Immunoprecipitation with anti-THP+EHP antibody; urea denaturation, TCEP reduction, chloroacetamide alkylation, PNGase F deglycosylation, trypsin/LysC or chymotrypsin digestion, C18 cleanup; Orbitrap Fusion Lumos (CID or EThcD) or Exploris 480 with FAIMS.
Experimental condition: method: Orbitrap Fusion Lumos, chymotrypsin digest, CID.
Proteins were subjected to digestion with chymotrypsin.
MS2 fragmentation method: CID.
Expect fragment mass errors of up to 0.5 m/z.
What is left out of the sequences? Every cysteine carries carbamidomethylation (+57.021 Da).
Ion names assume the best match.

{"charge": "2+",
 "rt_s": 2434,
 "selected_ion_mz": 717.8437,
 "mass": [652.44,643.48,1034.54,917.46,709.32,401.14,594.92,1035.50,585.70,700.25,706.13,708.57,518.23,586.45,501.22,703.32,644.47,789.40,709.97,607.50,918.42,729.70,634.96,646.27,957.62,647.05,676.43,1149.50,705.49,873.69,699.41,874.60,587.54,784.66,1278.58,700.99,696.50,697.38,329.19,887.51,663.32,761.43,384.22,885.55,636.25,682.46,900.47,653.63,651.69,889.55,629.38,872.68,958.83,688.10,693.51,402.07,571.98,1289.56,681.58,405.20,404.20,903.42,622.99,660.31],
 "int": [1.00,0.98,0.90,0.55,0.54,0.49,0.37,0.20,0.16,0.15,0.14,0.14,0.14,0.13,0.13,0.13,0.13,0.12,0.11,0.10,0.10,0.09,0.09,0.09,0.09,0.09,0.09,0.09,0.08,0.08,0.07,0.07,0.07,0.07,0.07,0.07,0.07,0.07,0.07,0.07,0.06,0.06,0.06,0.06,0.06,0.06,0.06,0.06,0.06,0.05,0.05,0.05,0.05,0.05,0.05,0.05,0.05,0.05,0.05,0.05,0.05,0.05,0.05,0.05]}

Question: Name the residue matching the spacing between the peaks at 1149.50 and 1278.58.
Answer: The gap equals 129.08 and corresponds to glutamate (E), which has a residue mass of 129.04.

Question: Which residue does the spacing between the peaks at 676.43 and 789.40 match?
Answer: A difference of 112.97 is observed; it matches leucine or isoleucine (L/I), residue mass 113.08.

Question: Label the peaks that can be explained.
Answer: 518.23 [y4], 646.27 [y5 +Q], 887.51 [y7 +QI], 1034.54 [y8 +F], 1149.50 [y9 +D], 1278.58 [y10 +E], 401.14 [b3 +RED], 676.43 [b5 +FQ], 789.40 [b6 +I], 917.46 [b7 +Q], 643.48 [b10²⁺ +PRD], 404.20 [y3-NH3], 501.22 [y4-NH3], 384.22 [b3-NH3], 900.47 [b7-NH3], 761.43 [a6], 889.55 [a7], 709.32 [p-H2O²⁺], 402.07 [b3 isotope], 918.42 [b7 isotope], 1035.50 [y8 isotope]

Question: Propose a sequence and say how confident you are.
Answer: REDFQIQPRDM - 99%

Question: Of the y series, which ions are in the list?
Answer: y4, y5, y7, y8, y9 and y10.

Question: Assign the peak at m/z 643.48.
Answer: The identity of the m/z 643.48 peak is b10²⁺: the first 10 residues (REDFQIQPRD), charge 2+.

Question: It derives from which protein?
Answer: Roundabout homolog 4 (ROBO4, Q8WZ75), residues 136 to 146.

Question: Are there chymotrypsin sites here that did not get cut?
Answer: After F4; 1 in total.